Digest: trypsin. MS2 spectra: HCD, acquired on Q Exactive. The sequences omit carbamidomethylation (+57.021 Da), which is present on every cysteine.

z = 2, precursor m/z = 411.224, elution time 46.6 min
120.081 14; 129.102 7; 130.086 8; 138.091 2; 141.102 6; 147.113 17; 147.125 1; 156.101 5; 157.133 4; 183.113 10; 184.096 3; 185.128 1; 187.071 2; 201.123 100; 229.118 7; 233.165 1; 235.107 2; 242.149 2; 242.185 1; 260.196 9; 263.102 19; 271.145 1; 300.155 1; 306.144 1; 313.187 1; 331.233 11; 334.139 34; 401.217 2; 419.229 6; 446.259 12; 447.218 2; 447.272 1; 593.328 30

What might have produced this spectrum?
DLFDAIK (confident, 99%)

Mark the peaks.
120.081: immonium F
129.102: y1-H2O
130.086: y1-NH3
147.113: y1
157.133: int(AI-CO)
185.128: int(AI)
187.071: int(DA)
201.123: a2
229.118: b2
235.107: int(FD-CO)
242.185: y2-H2O
260.196: y2
263.102: int(FD)
300.155: int(DAI)
331.233: y3
334.139: int(FDA)
446.259: y4
593.328: y5

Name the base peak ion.
m/z 201.123 represents a2, namely the first 2 residues (DL), charge 1+, minus CO.